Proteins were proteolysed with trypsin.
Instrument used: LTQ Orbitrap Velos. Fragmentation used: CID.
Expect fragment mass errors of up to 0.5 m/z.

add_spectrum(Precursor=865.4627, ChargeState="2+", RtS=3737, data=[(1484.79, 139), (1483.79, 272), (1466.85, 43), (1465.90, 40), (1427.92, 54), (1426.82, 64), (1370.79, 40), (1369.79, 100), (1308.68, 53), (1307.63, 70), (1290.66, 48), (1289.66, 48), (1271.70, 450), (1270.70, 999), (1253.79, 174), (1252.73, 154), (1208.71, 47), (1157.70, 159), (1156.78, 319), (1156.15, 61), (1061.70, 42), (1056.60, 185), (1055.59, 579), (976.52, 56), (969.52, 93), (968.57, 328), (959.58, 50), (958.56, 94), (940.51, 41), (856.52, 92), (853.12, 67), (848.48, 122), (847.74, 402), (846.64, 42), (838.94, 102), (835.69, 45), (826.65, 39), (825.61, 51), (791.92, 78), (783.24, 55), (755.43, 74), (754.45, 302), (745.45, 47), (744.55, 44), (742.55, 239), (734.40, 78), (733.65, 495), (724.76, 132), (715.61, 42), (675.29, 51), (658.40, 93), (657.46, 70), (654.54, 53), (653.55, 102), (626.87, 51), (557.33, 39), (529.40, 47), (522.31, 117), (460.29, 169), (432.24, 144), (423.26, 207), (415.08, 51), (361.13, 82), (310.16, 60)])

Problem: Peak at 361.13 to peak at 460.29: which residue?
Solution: A difference of 99.16 is observed; it matches valine (V), residue mass 99.07.

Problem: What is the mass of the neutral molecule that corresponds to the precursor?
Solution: Result 1728.911 Da; calc: (m/z − 1.00728) × 2.

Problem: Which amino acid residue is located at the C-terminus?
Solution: K = lysine.

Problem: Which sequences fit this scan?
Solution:
#1 FVGGVNTSTITMVLYK	firm, 99%

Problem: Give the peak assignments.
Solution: 310.16 = y2 | 361.13 = b4 | 423.26 = y3 | 432.24 = a5 | 460.29 = b5 | 522.31 = y4 | 557.33 = b6-NH3 | 626.87 = y11-H2O^2 | 653.55 = y5 | 654.54 = y5 M+1 | 657.46 = b7-H2O | 658.40 = b7-NH3 | 675.29 = b7 | 733.65 = y14-H2O^2 | 742.55 = y14^2 | 745.45 = b8-NH3 | 754.45 = y6 | 755.43 = y6 M+1 | 791.92 = y15^2 | 856.52 = parent-H2O^2 | 958.56 = b10-H2O | 968.57 = y8 | 969.52 = y8 M+1 | 976.52 = b10 | 1055.59 = y9 | 1056.60 = y9 M+1 | 1156.78 = y10 | 1157.70 = y10 M+1 | 1208.71 = b12 | 1252.73 = y11-H2O | 1270.70 = y11 | 1271.70 = y11 M+1 | 1289.66 = b13-H2O | 1290.66 = b13-NH3 | 1307.63 = b13 | 1308.68 = b13 M+1 | 1369.79 = y12 | 1370.79 = y12 M+1 | 1426.82 = y13 | 1427.92 = y13 M+1 | 1465.90 = y14-H2O | 1466.85 = y14-NH3 | 1483.79 = y14 | 1484.79 = y14 M+1